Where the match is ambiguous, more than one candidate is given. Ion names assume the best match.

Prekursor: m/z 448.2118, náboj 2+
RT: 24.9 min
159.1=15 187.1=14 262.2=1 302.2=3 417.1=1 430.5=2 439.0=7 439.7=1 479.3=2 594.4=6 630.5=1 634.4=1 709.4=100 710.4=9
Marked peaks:
ion	m/z
y6	709.4
a2	159.1
b2	187.1
y6 13C	710.4
y5	594.4
b3	302.2
y4	479.3
Assignment: SVDDFNAK
Match probability: 90%
Modified residues: none
Formula: C38H58N10O15
Monoisotopic mass: 894.4083 Da
Mass error: +0.8 ppm
Intensity explained: 91%
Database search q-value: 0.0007
Source protein: Phosphoglycerate kinase (pgk, A0A1M6EF15)
Location: 7-14
Residues whose order the peaks leave open: S1-V2, F5-K8

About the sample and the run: Synthetic consortia of gut-derived bacteria were grown as single cultures, pairwise cultures and four-member communities in YCFA medium with wheat straw fiber or fructose as the carbon source. Proteomes of cell pellets and supernatants were profiled to test how community partners, versus carbon source, shape each species' protein abundance and functional overlap. Conditions of this sample: medium: YCFA medium. The digest was prepared with trypsin. How were the ions fragmented? By CID. Fragment m/z values are accurate only to about 0.5.